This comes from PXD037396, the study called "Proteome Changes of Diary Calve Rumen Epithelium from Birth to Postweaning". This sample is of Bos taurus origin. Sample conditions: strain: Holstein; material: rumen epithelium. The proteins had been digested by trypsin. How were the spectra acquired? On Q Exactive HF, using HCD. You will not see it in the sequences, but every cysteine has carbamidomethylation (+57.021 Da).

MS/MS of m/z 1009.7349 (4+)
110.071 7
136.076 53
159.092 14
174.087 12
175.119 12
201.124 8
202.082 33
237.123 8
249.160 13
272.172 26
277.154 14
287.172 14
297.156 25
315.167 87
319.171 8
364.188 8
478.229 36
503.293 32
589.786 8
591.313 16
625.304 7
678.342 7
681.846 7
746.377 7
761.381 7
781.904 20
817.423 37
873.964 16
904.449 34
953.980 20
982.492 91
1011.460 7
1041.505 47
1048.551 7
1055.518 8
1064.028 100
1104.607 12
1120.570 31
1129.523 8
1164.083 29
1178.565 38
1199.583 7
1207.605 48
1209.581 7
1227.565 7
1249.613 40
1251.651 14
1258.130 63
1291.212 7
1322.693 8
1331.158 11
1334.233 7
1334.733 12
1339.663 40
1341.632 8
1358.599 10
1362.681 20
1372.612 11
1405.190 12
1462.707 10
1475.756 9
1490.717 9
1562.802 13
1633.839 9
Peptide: NSLYLSTYNGNMYTSSLYGCLASLLAHHSAQDLAGSR
Confidence: 0.99
Mods: only the fixed ones
Theoretical neutral mass: 4034.8891 Da
Mass error: +5.3 ppm
Bond coverage: 29 of 36
Peak assignments: 110.071 imm(H) | 136.076 imm(Y) | 174.087 a2+ | 175.119 y1+ | 201.124 int SL | 202.082 b2+ | 249.160 int LY-CO | 277.154 int LY | 287.172 a3+ | 297.156 b3-H2O+ | 315.167 b3+ | 319.171 y3+ | 364.188 int SLY | 478.229 b4+ | 503.293 y5+ | 589.786 y11++ | 591.313 b5+ | 625.304 y12++ | 678.342 b6+ | 681.846 y13++ | 746.377 y7+ | 761.381 b7-H2O+ | 781.904 y15++ | 817.423 y8+ | 873.964 y17++ | 904.449 y9+ | 953.980 y18++ | 982.492 y19++ | 1041.505 y10+ | 1055.518 y20-NH3++ | 1064.028 y20++ | 1120.570 y21++ | 1164.083 y22++ | 1178.565 y11+ | 1207.605 y23++ | 1227.565 b11+ | 1249.613 y12+ | 1258.130 y24++ | 1339.663 y25++ | 1358.599 b12+ | 1362.681 y13+ | 1475.756 y14+ | 1490.717 y28++ | 1562.802 y15+ | 1633.839 y16+